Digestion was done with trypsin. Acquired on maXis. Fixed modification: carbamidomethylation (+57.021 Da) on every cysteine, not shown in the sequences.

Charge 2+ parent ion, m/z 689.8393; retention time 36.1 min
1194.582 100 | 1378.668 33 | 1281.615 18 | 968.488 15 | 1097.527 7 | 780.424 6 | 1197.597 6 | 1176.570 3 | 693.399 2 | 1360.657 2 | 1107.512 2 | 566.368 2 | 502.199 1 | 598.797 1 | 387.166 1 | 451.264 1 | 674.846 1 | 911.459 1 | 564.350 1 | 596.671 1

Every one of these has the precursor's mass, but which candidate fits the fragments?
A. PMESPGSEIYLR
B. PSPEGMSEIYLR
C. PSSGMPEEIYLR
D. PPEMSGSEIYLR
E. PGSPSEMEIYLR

Pick B, PSPEGMSEIYLR. For the b and y ions, the match counts are 5 for A, 9 for B, 5 for C, 5 for D and 4 for E.

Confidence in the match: 0.99
Fragment ions: 451.264: y3, 502.199: internal PEGMS, 564.350: y4, 693.399: y5, 780.424: y6, 911.459: y7, 968.488: y8, 1097.527: y9, 1176.570: y10-H2O, 1194.582: y10, 1281.615: y11, 1378.668: p